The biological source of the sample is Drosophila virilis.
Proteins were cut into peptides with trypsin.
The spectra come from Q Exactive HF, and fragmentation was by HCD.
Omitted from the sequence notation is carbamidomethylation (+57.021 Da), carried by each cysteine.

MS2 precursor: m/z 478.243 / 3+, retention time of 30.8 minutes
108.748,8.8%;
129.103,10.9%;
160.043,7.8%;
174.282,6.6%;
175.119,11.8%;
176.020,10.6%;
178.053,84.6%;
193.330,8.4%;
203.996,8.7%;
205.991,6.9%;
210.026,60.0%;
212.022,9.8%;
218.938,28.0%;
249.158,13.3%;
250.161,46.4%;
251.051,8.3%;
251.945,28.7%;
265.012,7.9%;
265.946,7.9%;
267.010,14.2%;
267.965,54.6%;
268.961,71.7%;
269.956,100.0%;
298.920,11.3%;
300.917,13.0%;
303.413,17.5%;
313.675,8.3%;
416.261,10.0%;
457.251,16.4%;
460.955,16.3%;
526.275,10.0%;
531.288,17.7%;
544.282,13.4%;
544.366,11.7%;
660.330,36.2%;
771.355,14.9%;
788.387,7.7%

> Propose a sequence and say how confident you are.
* RQTASTQEDQLR, 0.99

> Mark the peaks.
y_1 = 175.119, y_3 = 416.261, b_4 = 457.251, b_5-H2O = 526.275, y_4 = 531.288, b_5 = 544.282, y_5 = 660.330, y_6-NH3 = 771.355, y_6 = 788.387

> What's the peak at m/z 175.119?
The ion y_1 accounts for m/z 175.119: the last residue (R), charge 1+.

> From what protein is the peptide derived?
Exosome complex component 10 homolog (Dvir\GJ23053, B4M173), residues 647 to 658.

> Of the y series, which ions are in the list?
y1, y3, y4, y5 and y6.

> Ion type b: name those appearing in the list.
b4 and b5.